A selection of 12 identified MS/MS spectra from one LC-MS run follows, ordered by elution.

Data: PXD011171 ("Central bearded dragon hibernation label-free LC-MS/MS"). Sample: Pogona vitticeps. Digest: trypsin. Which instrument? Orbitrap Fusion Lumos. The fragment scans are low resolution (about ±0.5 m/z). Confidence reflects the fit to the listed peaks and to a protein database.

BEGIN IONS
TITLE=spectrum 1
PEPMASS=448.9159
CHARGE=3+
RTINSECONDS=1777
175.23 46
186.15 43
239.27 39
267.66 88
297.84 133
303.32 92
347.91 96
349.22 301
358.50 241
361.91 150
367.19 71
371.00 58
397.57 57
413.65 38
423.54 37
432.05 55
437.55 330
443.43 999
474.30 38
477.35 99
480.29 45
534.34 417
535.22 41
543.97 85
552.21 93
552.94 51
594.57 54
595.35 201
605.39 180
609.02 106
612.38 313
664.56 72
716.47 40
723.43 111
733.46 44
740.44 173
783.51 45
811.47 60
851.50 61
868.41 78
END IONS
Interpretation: QIRVDQAGKSSR (prob. 0.99)
Fragment annotation: 267.66 y5(2+); 297.84 b5-18(2+); 303.32 y6(2+); 349.22 y3; 361.91 b6-18(2+) or b10(3+); 367.19 y7(2+); 371.00 b6(2+); 474.30 y9(2+); 477.35 y4; 480.29 b4-17; 534.34 y5; 535.22 y5+i; 552.21 y10(2+); 595.35 b5-17; 605.39 y6; 609.02 y11(2+); 612.38 b5; 723.43 b6-17; 733.46 y7; 740.44 b6; 811.47 b7; 851.50 b8-17; 868.41 b8

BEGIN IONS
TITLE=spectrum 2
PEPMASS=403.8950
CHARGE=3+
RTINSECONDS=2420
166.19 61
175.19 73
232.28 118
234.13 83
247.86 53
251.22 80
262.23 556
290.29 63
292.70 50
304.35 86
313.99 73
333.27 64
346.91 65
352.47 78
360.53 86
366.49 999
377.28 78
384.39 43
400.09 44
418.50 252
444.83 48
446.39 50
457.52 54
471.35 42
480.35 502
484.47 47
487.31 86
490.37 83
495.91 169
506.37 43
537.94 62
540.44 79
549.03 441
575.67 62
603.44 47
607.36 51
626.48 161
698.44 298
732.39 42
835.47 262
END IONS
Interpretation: IHAREILDSR (prob. 0.99)
Fragment annotation: 175.19 y1; 251.22 b2; 262.23 y2; 304.35 b5(2+); 360.53 b6(2+) or y9-18(3+); 366.49 y9(3+) or y6(2+); 377.28 y3; 444.83 y7(2+); 471.35 y8-18(2+); 480.35 y8(2+); 490.37 y4; 549.03 y9(2+); 603.44 y5; 607.36 b5; 732.39 y6

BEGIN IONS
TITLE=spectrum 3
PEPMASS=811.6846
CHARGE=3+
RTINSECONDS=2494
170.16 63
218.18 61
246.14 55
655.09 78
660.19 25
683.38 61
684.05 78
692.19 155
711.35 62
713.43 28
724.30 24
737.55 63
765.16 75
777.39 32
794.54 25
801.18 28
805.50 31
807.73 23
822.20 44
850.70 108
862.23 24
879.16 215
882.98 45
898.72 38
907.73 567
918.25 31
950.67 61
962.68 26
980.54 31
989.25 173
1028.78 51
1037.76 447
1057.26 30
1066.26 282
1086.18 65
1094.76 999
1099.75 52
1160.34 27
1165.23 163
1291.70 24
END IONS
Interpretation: NMGGPYGGGNYGPGGSGGSGGYGGRSR (prob. 0.99)
Fragment annotation: 218.18 a2; 246.14 b2; 655.09 y15(2+); 683.38 y16(2+); 692.19 y23(3+); 765.16 y17(2+); 822.20 y18(2+); 850.70 y19(2+); 879.16 y20(2+); 907.73 y21(2+); 989.25 y22(2+); 1037.76 y23(2+); 1066.26 y24(2+); 1094.76 y25(2+); 1160.34 y26(2+)

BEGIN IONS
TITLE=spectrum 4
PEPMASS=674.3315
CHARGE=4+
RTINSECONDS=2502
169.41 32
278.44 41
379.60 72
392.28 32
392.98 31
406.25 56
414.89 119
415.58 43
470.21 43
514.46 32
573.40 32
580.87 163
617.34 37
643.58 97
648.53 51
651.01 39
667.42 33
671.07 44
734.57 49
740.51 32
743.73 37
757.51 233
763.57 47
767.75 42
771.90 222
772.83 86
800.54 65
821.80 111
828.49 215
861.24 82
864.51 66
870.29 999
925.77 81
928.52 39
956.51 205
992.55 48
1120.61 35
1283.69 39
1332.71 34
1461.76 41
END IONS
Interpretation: LREDENAQPVGTTYQKTDAAVEMK (prob. 0.99)
Fragment annotation: 278.44 y2; 379.60 b6(2+); 414.89 b7(2+); 514.46 b4; 643.58 b5; 648.53 y6; 734.57 y13-18(2+); 740.51 b6-17; 743.73 y13(2+); 757.51 b6; 771.90 y14(2+); 821.80 y15(2+); 828.49 b7; 861.24 y16-18(2+) or y23(3+); 864.51 y8; 870.29 y16(2+); 928.52 a8; 956.51 b8; 992.55 y9; 1120.61 y10; 1283.69 y11

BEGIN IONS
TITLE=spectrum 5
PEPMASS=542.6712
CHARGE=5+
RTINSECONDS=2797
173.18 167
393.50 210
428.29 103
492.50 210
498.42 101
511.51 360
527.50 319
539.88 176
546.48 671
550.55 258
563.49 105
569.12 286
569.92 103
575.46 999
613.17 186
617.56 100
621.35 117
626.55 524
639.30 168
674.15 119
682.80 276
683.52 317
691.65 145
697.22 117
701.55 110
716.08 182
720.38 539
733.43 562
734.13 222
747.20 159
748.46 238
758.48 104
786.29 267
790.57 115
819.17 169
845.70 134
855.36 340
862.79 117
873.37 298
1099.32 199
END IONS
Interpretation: DLHESGFSLSGSQIDDHVPKRASAR (prob. 0.99)
Fragment annotation: 393.50 y7(2+) or b7(2+); 498.42 y13(3+); 511.51 y9(2+); 527.50 y14(3+); 546.48 y15(3+); 575.46 y16(3+); 613.17 y17(3+); 621.35 b6-18; 626.55 y11(2+); 639.30 b6; 682.80 y12(2+); 747.20 y13(2+); 786.29 b7; 790.57 y14(2+); 819.17 y15(2+); 855.36 b8-18; 862.79 y16(2+); 873.37 b8

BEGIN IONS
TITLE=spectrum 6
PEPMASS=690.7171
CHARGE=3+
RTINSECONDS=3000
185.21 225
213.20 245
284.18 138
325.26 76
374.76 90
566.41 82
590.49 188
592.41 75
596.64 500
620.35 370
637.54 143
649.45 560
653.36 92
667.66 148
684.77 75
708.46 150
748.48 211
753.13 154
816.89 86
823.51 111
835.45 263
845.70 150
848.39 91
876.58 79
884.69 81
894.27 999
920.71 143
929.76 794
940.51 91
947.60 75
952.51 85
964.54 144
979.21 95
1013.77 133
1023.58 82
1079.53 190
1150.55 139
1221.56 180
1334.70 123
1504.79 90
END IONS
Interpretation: IVAPGKGILAADESVGSMAKR (prob. 0.99)
Fragment annotation: 185.21 a2; 213.20 b2; 284.18 b3; 325.26 y6(2+); 374.76 y7(2+); 566.41 b6; 592.41 y5; 596.64 y18(3+); 620.35 y19(3+); 649.45 y6; 667.66 y13(2+); 684.77 prec-18(3+); 708.46 a8; 748.48 y7; 753.13 y15(2+); 816.89 y16(2+); 835.45 y8; 845.70 y17(2+); 884.69 b19(2+); 894.27 y18(2+); 920.71 b10 or y19-18(2+); 929.76 y19(2+); 947.60 y9-17; 964.54 y9; 979.21 y20(2+); 1079.53 y10; 1150.55 y11; 1221.56 y12; 1334.70 y13; 1504.79 y15

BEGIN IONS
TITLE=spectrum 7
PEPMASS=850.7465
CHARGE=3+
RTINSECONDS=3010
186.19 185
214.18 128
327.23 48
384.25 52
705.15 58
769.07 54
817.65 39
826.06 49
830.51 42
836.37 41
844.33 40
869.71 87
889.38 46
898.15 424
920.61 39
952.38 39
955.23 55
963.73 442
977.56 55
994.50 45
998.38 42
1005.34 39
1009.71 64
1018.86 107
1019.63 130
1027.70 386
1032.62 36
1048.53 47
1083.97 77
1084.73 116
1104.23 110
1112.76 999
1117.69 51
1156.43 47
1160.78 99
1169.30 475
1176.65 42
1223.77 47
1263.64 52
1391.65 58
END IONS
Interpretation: NVIGLQMGSNQGASQAGMTGYGRPR (prob. 0.90)
Fragment annotation: 186.19 a2; 214.18 b2; 327.23 b3; 384.25 b4; 705.15 y14(2+); 769.07 y15(2+); 826.06 y16(2+); 869.71 y17(2+); 898.15 y18(2+); 920.61 y8-17; 963.73 y19(2+); 977.56 y9-17; 994.50 y9; 1018.86 y20-18(2+) or y20-17(2+); 1027.70 y20(2+); 1048.53 y10-17; 1083.97 y21(2+); 1112.76 y22(2+); 1169.30 y23(2+); 1176.65 y11-17; 1263.64 y12-17; 1391.65 y14-17

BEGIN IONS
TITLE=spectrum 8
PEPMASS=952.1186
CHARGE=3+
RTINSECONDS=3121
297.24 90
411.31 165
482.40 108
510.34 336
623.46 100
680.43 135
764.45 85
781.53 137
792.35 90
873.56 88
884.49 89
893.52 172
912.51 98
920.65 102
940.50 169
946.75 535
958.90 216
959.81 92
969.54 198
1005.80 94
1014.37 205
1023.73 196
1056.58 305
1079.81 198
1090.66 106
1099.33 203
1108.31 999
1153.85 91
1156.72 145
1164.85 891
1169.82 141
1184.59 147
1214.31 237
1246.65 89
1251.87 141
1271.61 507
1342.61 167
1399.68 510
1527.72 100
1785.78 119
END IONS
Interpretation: QGQNVIGLQMGSNKGASQSGMTGYGMPR (prob. 0.99)
Fragment annotation: 297.24 b3-17; 411.31 b4-17; 510.34 b5-17 or y15(3+); 623.46 y5; 680.43 y6; 764.45 y15(2+) or y7-17; 781.53 y7; 792.35 b16(2+) or b8-18; 884.49 y18-18(2+) or y26-18(3+); 893.52 y18(2+); 912.51 y8; 920.65 b9-18; 958.90 y19(2+); 969.54 y9; 1056.58 y10; 1079.81 y21(2+) or b22-17(2+); 1108.31 y22(2+); 1164.85 y23(2+); 1184.59 y11; 1214.31 y24(2+); 1271.61 y12; 1342.61 y13; 1399.68 y14; 1527.72 y15; 1785.78 y18

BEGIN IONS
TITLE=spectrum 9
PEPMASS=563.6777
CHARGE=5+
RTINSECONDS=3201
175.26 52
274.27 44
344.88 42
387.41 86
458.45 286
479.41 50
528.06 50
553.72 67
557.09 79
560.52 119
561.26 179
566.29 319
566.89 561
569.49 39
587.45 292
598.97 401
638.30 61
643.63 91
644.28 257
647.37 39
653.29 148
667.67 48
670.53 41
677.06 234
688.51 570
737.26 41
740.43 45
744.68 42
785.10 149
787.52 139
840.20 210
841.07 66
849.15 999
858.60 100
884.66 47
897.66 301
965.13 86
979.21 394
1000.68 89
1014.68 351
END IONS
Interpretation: KGYFEDRRPSANC(+57.02)DPYAVTEALVR (prob. 0.99)
Fragment annotation: 175.26 y1; 274.27 y2; 344.88 y6(2+); 387.41 y3; 458.45 y4; 479.41 b4-17; 566.29 b14(3+); 569.49 y5-18; 587.45 y5; 598.97 b15(3+); 653.29 b16(3+); 670.53 y6-18; 677.06 b17(3+); 688.51 y6; 740.43 b6; 787.52 y7; 840.20 b14-18(2+); 849.15 b14(2+); 858.60 y8; 897.66 b15(2+); 979.21 b16(2+); 1014.68 b17(2+)

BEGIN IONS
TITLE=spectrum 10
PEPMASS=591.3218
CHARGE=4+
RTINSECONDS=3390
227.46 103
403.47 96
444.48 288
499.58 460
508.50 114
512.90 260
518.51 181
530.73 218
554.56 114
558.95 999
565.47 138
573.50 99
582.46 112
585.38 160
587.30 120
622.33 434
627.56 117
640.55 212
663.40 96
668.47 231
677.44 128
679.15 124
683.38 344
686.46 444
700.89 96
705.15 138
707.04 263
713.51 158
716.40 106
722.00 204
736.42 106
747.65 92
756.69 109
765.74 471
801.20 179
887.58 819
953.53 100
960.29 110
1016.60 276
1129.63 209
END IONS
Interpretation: GADKVNTFSSLLLEPYKPPSAK (prob. 0.99)
Fragment annotation: 444.48 y8(2+); 499.58 y5; 565.47 y10(2+); 585.38 b6; 622.33 y11(2+) or b17(3+); 627.56 y6; 668.47 b7-18; 686.46 b7; 722.00 y13(2+); 756.69 y14-18(2+); 765.74 y14(2+); 887.58 y8; 1016.60 y9; 1129.63 y10

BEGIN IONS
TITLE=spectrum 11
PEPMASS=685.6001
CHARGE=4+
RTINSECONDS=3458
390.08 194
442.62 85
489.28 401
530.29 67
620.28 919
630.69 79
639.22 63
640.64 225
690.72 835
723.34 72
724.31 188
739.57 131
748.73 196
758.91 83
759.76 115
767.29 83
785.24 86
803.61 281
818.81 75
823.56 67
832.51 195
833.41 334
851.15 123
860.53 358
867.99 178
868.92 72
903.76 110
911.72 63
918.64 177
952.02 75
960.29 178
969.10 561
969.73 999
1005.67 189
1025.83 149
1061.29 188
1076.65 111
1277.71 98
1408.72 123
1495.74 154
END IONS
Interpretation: MSPASIAAKHGEEVSPAASDLAMVLTR (prob. 0.90)
Fragment annotation: 690.72 y6; 739.57 b15-18(2+); 748.73 b15(2+); 785.24 y23(3+); 803.61 y7; 823.56 b17-18(2+); 832.51 b17(2+); 867.99 b18(2+); 911.72 b19(2+); 918.64 y8; 960.29 b20-18(2+); 969.10 b20(2+); 1005.67 y9; 1025.83 b21(2+); 1061.29 b22(2+); 1076.65 y10; 1408.72 b14; 1495.74 b15

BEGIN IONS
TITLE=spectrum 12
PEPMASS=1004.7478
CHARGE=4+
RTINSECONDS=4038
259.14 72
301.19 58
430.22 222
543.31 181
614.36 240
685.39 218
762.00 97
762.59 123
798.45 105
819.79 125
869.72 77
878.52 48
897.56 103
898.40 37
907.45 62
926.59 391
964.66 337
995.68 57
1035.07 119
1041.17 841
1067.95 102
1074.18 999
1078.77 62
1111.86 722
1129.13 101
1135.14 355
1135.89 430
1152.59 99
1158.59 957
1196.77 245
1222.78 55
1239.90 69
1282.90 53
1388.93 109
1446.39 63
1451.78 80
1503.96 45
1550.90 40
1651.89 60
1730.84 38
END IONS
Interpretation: ADEEIAALVVDNGSGMC(+57.02)KAGFAGDDAPRAVFPSIVGRPR (prob. 0.90)
Fragment annotation: 762.00 y14(2+); 819.79 y15(2+); 907.45 y26(3+); 926.59 y27(3+); 1078.77 y21(2+); 1282.90 b26(2+); 1388.93 y27(2+); 1451.78 y13